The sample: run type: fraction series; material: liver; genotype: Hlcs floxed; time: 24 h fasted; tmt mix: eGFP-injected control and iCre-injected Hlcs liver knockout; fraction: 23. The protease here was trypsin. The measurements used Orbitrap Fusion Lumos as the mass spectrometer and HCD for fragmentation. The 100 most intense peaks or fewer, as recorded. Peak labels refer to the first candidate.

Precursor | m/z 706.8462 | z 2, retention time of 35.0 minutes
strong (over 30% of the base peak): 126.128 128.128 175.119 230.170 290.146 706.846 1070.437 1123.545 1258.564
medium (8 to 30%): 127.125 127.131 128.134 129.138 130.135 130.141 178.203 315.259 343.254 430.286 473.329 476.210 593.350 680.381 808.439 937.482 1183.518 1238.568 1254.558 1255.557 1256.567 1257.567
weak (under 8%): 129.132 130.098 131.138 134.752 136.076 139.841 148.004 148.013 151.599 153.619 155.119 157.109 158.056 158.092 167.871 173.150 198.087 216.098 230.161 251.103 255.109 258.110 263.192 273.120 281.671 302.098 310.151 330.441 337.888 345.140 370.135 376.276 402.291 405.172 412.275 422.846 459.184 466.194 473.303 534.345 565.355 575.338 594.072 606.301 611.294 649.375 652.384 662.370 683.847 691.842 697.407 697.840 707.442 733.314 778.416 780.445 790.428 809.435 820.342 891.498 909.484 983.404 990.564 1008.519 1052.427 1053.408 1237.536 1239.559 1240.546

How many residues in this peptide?
Residue count: 10.

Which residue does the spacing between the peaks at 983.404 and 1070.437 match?
A residue mass of 87.032, that of serine (S), matches the observed gap of 87.033.

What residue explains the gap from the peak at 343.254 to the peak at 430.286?
They sit 87.032 apart, and that matches serine (S) (residue mass 87.032).

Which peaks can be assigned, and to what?
y1: 175.119
y2: 290.146
y3: 405.172
y4: 476.210
y6: 733.314
y7: 820.342
y8: 983.404
y9: 1070.437
b1: 343.254
b2: 430.286
b3: 593.350
b4: 680.381
b5: 808.439
b6: 937.482
b7: 1008.519
b8: 1123.545
b9: 1238.568
y1-18: 157.109
y1-17: 158.092
y2-17: 273.120
y4-17: 459.184
y9-18: 1052.427
y9-17: 1053.408
b2-18: 412.275
b3-18: 575.338
b4-18: 662.370
b5-18: 790.428
a1: 315.259
a2: 402.291
a3: 565.355
a4: 652.384
a5: 780.445
a6: 909.484
precursor-18^2: 697.840
precursor^2: 706.846
int(SQ-18): 198.087
int(SQ): 216.098
int(SY): 251.103
int(QE): 258.110
int(ADD): 302.098
int(SQE): 345.140
int(SYSQ): 466.194
imm(Y): 136.076
cleaved tag: 230.170
tag reporter: 126.128
tag reporter: 127.125
tag reporter: 127.131
tag reporter: 128.128
tag reporter: 128.134
tag reporter: 129.132
tag reporter: 129.138
tag reporter: 130.135
tag reporter: 130.141
tag reporter: 131.138
b5 isotope: 809.435

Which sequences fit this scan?
[+229.1629]-ISYSQEADDR
Est. probability: 99%

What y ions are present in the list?
y1, y2, y3, y4, y6, y7, y8 and y9.

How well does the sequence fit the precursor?
Calculated m/z 706.8464 implies an error of -0.3 ppm.

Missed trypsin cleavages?
The peptide contains none.

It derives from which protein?
Alkyldihydroxyacetonephosphate synthase, peroxisomal (Agps, Q8C0I1), residues 160 to 169.